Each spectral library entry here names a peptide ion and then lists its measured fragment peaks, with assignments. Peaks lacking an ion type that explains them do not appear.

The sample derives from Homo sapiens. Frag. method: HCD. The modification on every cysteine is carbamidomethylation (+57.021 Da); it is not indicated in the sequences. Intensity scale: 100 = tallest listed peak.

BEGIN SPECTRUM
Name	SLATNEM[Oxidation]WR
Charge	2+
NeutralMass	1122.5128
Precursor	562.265
M/Z	norm. int. [%]	Ion
145.097	4	int AT-28
155.081	2	int AT-18
157.133	2	int LA-28
158.092	1	y(1)-17
173.092	4	int AT
173.128	100	a(2)
175.119	10	y(1)
185.128	2	int LA
201.123	36	b(2)
244.094	1	int NE
272.160	6	b(3)
344.171	3	y(2)-17
355.199	2	b(4)-18
361.198	7	y(2)
373.209	2	b(4)
444.235	6	y(3)-64
453.202	3	y(7)-18(2+)
508.233	5	y(3)
573.277	6	y(4)-64
637.275	6	y(4)
687.319	15	y(5)-64
734.293	1	y(5)-17
751.317	13	y(5)
788.367	30	y(6)-64
834.356	1	y(6)-18
852.366	10	y(6)
859.404	52	y(7)-64
905.391	4	y(7)-18
923.401	22	y(7)
END SPECTRUM
Probability: 99%

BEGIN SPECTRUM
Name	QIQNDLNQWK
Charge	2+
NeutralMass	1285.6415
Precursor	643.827
M/Z	norm. int. [%]	Ion
101.071	64	a(1)
129.102	52	y(1)-18
130.086	28	y(1)-17
147.112	61	y(1)
159.091	42	Imm-W
214.154	100	a(2)
224.139	25	b(2)-18
225.122	33	b(2)-17
242.149	45	b(2)
243.108	20	int QN
333.191	45	y(2)
352.197	6	b(3)-18
353.177	23	b(3)-17
444.222	20	y(3)-17
514.251	6	y(8)-18(2+)
558.264	7	y(4)-17
575.292	36	y(4)
581.268	15	b(5)-18
582.249	20	b(5)-17
634.815	22	p-18(2+)
688.372	25	y(5)
694.345	7	b(6)-18
803.401	19	y(6)
900.413	12	y(7)-17
917.438	32	y(7)
936.450	11	b(8)-18
1028.482	27	y(8)-17
END SPECTRUM
Probability: 99%

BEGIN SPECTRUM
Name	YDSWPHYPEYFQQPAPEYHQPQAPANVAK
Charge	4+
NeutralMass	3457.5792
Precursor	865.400
M/Z	norm. int. [%]	Ion
120.081	22	Imm-F
136.076	23	Imm-Y
141.102	6	int PA-28
147.113	4	y(1)
159.092	13	Imm-W
169.097	8	int PA
218.150	7	y(2)
227.103	7	int PE
235.119	9	int PH
251.103	4	a(2)
257.125	7	int QQ
276.135	12	int FQ
279.098	11	b(2)
283.142	7	int PAN
301.129	5	int HY
366.131	8	b(3)
390.166	8	int YPE
398.182	4	int PHY
448.254	4	y(9)(2+)
517.265	6	y(14)(3+)
573.295	6	y(16)(3+)
599.352	23	y(6)
624.277	4	int PHYPE
655.284	14	int PEYHQ
662.349	6	y(12)(2+)
669.775	4	b(10)(2+)
670.390	7	y(7)
695.318	7	int PAPEYH
775.392	54	y(14)(2+)
793.350	4	int PEYFQQ
807.339	6	b(12)(2+)
810.910	9	y(15)(2+)
850.926	6	y(16)-17(2+)
859.437	100	y(16)(2+)
871.374	5	b(13)(2+)
895.500	48	y(9)
914.462	8	y(17)-18(2+)
914.955	27	y(17)-17(2+)
949.385	17	b(7)
978.986	8	y(18)-17(2+)
1006.537	7	y(10)-17
1023.569	6	y(10)
1160.625	7	y(11)
1175.484	13	b(9)
1338.543	20	b(10)
1485.613	13	b(11)
1613.680	6	b(12)
1741.728	4	b(13)
END SPECTRUM
Probability: 99%

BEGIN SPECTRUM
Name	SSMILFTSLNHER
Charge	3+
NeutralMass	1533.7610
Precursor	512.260
M/Z	norm. int. [%]	Ion
120.081	59	Imm-F
147.077	29	a(2)
157.061	5	b(2)-18
173.129	6	int SL-28
175.071	24	b(2)
175.119	37	y(1)
191.085	10	int SM-28
199.181	29	int IL-28
201.124	7	int SL
217.137	57	int MI-28
219.080	10	int SM
221.129	12	int FT-28
227.176	21	int IL
233.165	43	int LF-28
245.132	25	int MI
249.123	9	int FT
261.160	19	int LF
288.101	38	b(3)-18
304.162	11	y(2)
306.112	17	b(3)
332.164	5	int SMI
358.216	6	int MIL
378.193	15	y(6)(2+)
419.195	6	b(4)
419.712	8	y(7)-18(2+)
420.208	6	y(7)-17(2+)
428.717	32	y(7)(2+)
441.220	18	y(3)
493.246	12	y(8)-18(2+)
502.251	36	y(8)(2+)
549.789	9	y(9)-18(2+)
555.264	38	y(4)
558.794	25	y(9)(2+)
615.337	7	y(10)(2+)
668.349	26	y(5)
738.354	7	y(6)-17
755.380	72	y(6)
838.415	6	y(7)-18
839.404	11	y(7)-17
856.428	100	y(7)
986.476	7	y(8)-17
1003.497	61	y(8)
1116.580	21	y(9)
END SPECTRUM
Probability: 99%

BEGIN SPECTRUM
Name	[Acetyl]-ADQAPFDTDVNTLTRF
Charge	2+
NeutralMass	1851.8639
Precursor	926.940
M/Z	norm. int. [%]	Ion
114.055	15	b(1)
229.082	35	b(2)
244.092	67	int DQ
322.188	6	y(2)
357.140	56	b(3)
360.156	5	int PFD
423.234	7	y(3)
428.174	32	b(4)
536.316	4	y(4)
576.228	12	int PFDTD
637.365	4	y(5)
704.850	4	y(12)-17(2+)
713.353	31	y(12)(2+)
748.873	3	y(13)(2+)
751.402	17	y(6)
850.472	16	y(7)
965.496	7	y(8)
1066.547	17	y(9)
1181.572	18	y(10)
1328.630	7	y(11)
1407.670	7	y(12)-18
1425.699	100	y(12)
END SPECTRUM
Probability: 99%

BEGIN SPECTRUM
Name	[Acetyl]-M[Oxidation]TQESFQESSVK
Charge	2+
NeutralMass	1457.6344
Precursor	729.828
M/Z	norm. int. [%]	Ion
120.082	9	Imm-F
129.103	8	y(1)-18
130.087	10	y(1)-17
147.113	21	y(1)
162.059	5	a(1)
190.054	100	b(1)
212.104	4	int TQ-18
227.104	4	b(2)-64
230.114	46	int TQ
246.182	4	y(2)
258.109	12	int QE
273.091	10	b(2)-18
291.103	10	b(2)
333.215	13	y(3)
359.158	21	int TQE
401.150	25	b(3)-18
420.246	35	y(4)
492.213	4	int QESF
530.197	15	b(4)-18
548.200	15	b(4)
549.292	25	y(5)
575.776	13	y(10)-18(2+)
617.224	4	b(5)-18
635.312	3	y(11)(2+)
660.322	9	y(6)-17
677.348	25	y(6)
697.830	8	p-64(2+)
720.825	8	p-18(2+)
824.416	36	y(7)
911.451	88	y(8)
1022.483	21	y(9)-18
1040.493	90	y(9)
1151.528	12	y(10)-17
1168.559	9	y(10)
1252.580	4	y(11)-17
1269.602	38	y(11)
END SPECTRUM
Probability: 99%